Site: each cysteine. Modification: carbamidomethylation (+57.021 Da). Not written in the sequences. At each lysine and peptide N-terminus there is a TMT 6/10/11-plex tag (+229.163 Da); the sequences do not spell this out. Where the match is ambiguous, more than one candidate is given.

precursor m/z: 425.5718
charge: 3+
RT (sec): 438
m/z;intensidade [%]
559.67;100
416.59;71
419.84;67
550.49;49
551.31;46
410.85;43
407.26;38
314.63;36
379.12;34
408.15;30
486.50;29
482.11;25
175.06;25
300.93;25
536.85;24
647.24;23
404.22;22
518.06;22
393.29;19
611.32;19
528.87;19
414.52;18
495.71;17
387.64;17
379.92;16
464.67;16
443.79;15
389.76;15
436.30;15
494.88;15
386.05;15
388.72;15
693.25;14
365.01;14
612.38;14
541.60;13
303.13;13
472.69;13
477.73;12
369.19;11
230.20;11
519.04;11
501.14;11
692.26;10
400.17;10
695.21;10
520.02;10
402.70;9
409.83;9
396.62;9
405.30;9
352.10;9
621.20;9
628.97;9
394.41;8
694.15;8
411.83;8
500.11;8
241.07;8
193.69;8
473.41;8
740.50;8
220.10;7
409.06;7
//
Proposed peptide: RLEENTQR
Confidence: 99%
Mods: only the fixed ones; Theoretical neutral mass: 1273.6942 Da; Mass error: -0.5 ppm; Bonds covered: 5 of 7; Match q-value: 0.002; Source protein: Ribosomal protein S6 kinase alpha-4 (Rps6ka4, Q9Z2B9); Order taken from the database: R1-E3
Peak labels: 419.84: precursor-18^3; 550.49: b7^2; 314.63: b3^2; 379.12: b4^2; 175.06: y1; 647.24: y5; 404.22: y3; 611.32: b3-17; 436.30: b5^2 or y7-18^2; 303.13: y2; 500.11: y4-18; 740.50: b4-17

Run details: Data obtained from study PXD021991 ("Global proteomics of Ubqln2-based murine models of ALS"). Species in the dataset: Homo sapiens and Mus musculus. Sample conditions: material: hippocampus; tmt channels: Ubqln2 knockout and wild type littermates mixed; method: TMT10-plex SPS-MS3, Orbitrap Fusion; fraction: 8. The protease here was trypsin. The peptide ions were fragmented by CID. Expect fragment mass errors of up to 0.5 m/z.